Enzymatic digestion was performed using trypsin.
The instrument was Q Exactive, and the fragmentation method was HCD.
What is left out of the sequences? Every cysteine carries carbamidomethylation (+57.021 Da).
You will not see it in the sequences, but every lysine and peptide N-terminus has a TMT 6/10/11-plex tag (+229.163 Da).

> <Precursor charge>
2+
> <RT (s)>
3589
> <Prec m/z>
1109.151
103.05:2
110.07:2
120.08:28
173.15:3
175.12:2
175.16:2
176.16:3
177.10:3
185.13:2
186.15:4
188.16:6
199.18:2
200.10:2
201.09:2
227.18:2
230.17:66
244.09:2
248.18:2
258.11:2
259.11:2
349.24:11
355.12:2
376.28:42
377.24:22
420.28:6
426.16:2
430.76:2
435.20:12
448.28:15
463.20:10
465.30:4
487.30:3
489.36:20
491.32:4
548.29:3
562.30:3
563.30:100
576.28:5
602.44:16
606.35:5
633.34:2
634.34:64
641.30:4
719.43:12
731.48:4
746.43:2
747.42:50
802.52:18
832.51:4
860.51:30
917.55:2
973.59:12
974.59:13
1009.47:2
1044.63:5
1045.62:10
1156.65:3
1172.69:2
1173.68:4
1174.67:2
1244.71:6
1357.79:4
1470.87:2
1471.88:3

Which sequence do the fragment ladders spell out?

The precursor is at m/z 1109.151, its charge is 2+, and its neutral mass is 2216.287 Da.

y-ion series, C-terminus onward, starting at 19.018 (water plus a proton):
y1 376.28: +357.26 = K(+229.16)
y2 489.36: +113.08 = L/I
y3 602.44: +113.08 = L/I
y4 731.48: +129.04 = E
y5 802.52: +71.04 = A
y6 917.55: +115.03 = D
y 1045.62: +128.07 = a mass that would fit Q, or A + G
y 1173.68: +128.06 = Q
y 1244.71: +71.03 = A
y 1357.79: +113.08 = L/I
y 1470.87: +113.08 = L/I
MH+ minus the last y ion: 746.42 = residues not identified by this step

b ions, from the N-terminus, starting at a proton (1.007):
b1 377.24: +376.23 = F with the terminal +229.16
b2 448.28: +71.04 = A
b3 563.30: +115.02 = D
b4 634.34: +71.04 = A
b5 747.42: +113.08 = L/I
b6 860.51: +113.09 = L/I
b7 973.59: +113.08 = L/I
b8 1044.63: +71.04 = A
b9 1172.69: +128.06 = Q

These steps get as far as FADALLLAQ[gap 128.07]DAELLK, leaving the gaps open. Mass does not tell L from I, so L stands for either.

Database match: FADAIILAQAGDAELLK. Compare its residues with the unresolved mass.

- AG: calculated 128.059, observed 128.07
Total: 2216.282 Da calculated, 2216.287 Da from the precursor.

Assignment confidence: almost certain
Peak labels: 376.28 y_1, 489.36 y_2, 602.44 y_3, 731.48 y_4, 802.52 y_5, 917.55 y_6, 1045.62 y_8, 1173.68 y_9, 1244.71 y_10, 1357.79 y_11, 1470.87 y_12, 377.24 b_1, 448.28 b_2, 563.30 b_3, 634.34 b_4, 747.42 b_5, 860.51 b_6, 973.59 b_7, 1044.63 b_8, 1172.69 b_9, 1156.65 y_9-NH3, 349.24 a_1, 420.28 a_2, 606.35 a_4, 719.43 a_5, 832.51 a_6, 185.13 internal AI, 199.18 internal II-CO, 200.10 internal AQ, 201.09 internal AE, 227.18 internal II, 244.09 internal AGD, 258.11 internal ADA, 120.08 Imm-F, 230.17 intact tag, 974.59 b_7 iso1, 1471.88 y_12 iso1